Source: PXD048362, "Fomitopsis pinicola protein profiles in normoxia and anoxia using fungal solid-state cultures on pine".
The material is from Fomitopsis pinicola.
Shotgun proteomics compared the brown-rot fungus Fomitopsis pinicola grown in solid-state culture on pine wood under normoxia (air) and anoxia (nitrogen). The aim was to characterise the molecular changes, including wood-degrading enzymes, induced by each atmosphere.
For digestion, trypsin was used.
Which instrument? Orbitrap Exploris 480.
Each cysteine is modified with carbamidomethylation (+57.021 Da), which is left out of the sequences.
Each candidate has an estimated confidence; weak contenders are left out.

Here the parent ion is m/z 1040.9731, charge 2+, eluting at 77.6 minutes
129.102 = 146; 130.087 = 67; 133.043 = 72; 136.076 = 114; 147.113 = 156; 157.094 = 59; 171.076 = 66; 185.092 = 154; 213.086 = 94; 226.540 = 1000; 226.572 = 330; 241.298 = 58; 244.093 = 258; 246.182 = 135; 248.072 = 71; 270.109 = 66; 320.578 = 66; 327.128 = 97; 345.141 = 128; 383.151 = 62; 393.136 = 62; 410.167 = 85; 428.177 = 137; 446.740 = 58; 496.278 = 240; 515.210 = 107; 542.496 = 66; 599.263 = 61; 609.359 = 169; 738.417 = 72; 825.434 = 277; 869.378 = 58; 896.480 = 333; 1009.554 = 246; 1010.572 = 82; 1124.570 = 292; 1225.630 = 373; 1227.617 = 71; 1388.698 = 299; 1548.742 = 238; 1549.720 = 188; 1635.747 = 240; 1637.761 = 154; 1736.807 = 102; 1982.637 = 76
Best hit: GGETTSCYTDLASELSYVK
Conf.: confident, 99%
Alternative assignments: none close
Chemical formula: C88H137N21O35S
Theoretical neutral mass: 2079.9307 Da
Error: +0.5 ppm
Backbone bonds with an ion: 15 of 18
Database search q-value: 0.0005
Observed mass: 2079.932 Da
Peptide ends: one end was not made by the enzyme
Stretches of unproven order: G1-E3, S16-Y17
Peak annotations: y1 (147.11) | y2 (246.18) | y4 (496.28) | y5 (609.36) | y6 (738.42) | y7 (825.43) | y8 (896.48) | y9 (1009.55) | y10 (1124.57) | y11 (1225.63) | y12 (1388.70) | y13 (1548.74) | y14 (1635.75) | y15 (1736.81) | b3 (244.09) | b4 (345.14) | y1-H2O (129.10) | y1-NH3 (130.09) | b4-H2O (327.13) | b5-H2O (428.18) | b6-H2O (515.21) | internal SC (248.07) | immonium C(cam) (133.04) | immonium Y (136.08)